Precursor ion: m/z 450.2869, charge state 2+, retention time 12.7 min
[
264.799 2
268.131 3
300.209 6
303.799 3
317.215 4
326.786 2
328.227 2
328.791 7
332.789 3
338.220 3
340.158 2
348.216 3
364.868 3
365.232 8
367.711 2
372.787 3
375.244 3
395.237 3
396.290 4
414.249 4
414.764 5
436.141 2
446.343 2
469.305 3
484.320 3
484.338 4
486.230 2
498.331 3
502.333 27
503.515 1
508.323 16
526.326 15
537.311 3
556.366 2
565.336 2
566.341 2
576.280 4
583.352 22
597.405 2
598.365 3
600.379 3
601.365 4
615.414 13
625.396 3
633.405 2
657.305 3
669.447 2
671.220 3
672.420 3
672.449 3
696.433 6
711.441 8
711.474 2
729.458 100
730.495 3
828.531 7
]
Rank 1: AVGGLGKLGK, confident
Modifications: none
Molecular formula: C40H74N12O11
Theoretical neutral mass: 898.5600 Da
Precursor error: -0.8 ppm
Intensity explained: 56%
Backbone bonds with an ion: 7 of 9
Protein: Dermcidin (DCD, P81605)
Protein positions: 76-85
Order taken from the database: G6-K7, G9-K10
Peak identities:
y8 729.458
y5 502.333
b7 583.352
y6 615.414
y8^2 365.232
y9 828.531
b8 696.433
y9^2 414.764
y3 317.215
y7 672.449
b7-H2O 565.336

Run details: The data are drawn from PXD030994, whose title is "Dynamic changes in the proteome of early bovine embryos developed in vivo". Species sampled: Bos taurus. The proteins underwent trypsin digestion. The data come from timsTOF Pro.